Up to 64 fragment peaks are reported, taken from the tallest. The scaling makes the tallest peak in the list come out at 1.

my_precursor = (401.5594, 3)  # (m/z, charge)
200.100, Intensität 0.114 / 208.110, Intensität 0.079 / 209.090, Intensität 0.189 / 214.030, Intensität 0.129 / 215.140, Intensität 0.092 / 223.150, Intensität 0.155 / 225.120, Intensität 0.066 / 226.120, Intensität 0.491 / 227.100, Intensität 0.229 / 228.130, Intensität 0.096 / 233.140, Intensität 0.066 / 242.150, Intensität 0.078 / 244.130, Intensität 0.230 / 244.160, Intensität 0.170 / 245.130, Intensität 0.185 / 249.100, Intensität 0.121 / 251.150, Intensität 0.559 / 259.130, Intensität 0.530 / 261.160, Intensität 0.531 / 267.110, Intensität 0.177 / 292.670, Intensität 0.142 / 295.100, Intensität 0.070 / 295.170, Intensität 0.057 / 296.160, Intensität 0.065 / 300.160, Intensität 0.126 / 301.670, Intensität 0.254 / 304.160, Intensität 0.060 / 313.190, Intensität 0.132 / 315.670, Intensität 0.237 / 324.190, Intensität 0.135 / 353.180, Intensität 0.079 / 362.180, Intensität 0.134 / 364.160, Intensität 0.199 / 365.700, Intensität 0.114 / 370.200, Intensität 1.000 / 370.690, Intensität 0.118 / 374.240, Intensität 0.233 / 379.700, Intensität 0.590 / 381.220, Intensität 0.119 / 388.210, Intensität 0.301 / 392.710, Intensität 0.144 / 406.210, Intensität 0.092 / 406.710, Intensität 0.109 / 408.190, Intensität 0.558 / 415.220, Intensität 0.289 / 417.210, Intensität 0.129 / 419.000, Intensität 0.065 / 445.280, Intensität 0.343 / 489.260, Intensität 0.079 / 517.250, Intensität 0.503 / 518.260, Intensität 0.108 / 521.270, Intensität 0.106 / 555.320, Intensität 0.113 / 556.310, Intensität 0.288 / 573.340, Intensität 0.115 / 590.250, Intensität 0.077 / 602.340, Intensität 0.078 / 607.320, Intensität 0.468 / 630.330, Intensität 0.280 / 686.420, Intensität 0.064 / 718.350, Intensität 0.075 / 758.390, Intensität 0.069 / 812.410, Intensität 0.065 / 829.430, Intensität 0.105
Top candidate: HLHELQALNK
Conf.: high, 99%
Competing matches: none found
Chemical formula: C53H87N17O15
Calculated mass: 1201.6568 Da
Matched intensity: 58%
Bonds covered: 7 of 9
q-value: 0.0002
Protein: Sterol 26-hydroxylase, mitochondrial (Cyp27a1, P17178)
Organism: Rattus norvegicus
Cleavage: one end was not made by the enzyme
Residues whose order the peaks leave open: H1-L2, N9-K10
Fragment annotation: {"261.160": "y(2)", "374.240": "y(3)", "445.280": "y(4)", "573.340": "y(5)", "686.420": "y(6)", "251.150": "b(2)", "388.210": "b(3)", "517.250": "b(4)", "259.130": "b(4)^2", "630.330": "b(5)", "315.670": "b(5)^2", "758.390": "b(6)", "379.700": "b(6)^2", "829.430": "b(7)", "415.220": "b(7)^2", "244.130": "y(2)-17", "556.310": "y(5)-17", "233.140": "b(2)-18", "370.200": "b(3)-18", "370.690": "b(6)-18^2", "812.410": "b(7)-17", "406.210": "b(7)-18^2", "406.710": "b(7)-17^2", "489.260": "a(4)", "602.340": "a(5)", "242.150": "internal LQ", "249.100": "internal HE-18", "267.110": "internal HE", "313.190": "internal LQA"}

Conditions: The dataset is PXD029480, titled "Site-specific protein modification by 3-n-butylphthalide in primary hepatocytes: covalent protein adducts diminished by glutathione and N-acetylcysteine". The sample analysed here came from Rattus norvegicus. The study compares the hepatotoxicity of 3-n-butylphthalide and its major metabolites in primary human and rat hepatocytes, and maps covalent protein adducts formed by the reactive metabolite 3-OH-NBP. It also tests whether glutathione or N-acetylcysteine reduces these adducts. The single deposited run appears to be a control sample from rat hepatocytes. Protease for the digest: trypsin. Data were collected on Q Exactive HF-X.